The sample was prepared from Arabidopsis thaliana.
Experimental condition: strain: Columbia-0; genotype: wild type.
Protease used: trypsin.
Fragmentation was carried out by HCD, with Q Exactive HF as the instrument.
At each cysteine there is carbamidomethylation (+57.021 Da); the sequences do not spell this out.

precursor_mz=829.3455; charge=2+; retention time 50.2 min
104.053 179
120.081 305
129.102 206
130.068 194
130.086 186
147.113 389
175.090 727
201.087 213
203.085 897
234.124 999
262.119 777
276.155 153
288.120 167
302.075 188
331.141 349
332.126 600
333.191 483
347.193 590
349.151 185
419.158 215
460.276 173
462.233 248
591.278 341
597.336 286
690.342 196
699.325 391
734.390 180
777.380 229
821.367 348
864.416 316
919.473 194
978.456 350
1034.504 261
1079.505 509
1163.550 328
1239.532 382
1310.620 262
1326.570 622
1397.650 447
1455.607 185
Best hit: MAESCTNSSVEEWK (confidence 0.99)
Formula: C67H104N18O27S2
Precursor mass error: +0.3 ppm
Cleavages seen: 12 of 13
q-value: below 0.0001
Neutral mass: 1656.676 Da
Assigned peaks:
104.053 179 imm. M
120.081 305 unassigned
129.102 206 y1-H2O
130.068 194 unassigned
130.086 186 y1-NH3
147.113 389 y1
175.090 727 a2
201.087 213 int. AE
203.085 897 b2
234.124 999 unassigned
262.119 777 unassigned
276.155 153 unassigned
288.120 167 int. AES
302.075 188 unassigned
331.141 349 unassigned
332.126 600 b3
333.191 483 y2
347.193 590 unassigned
349.151 185 unassigned
419.158 215 b4
460.276 173 unassigned
462.233 248 y3
591.278 341 y4
597.336 286 unassigned
690.342 196 y5
699.325 391 unassigned
734.390 180 unassigned
777.380 229 y6
821.367 348 unassigned
864.416 316 y7
919.473 194 unassigned
978.456 350 y8
1034.504 261 unassigned
1079.505 509 y9
1163.550 328 unassigned
1239.532 382 y10
1310.620 262 unassigned
1326.570 622 y11
1397.650 447 unassigned
1455.607 185 y12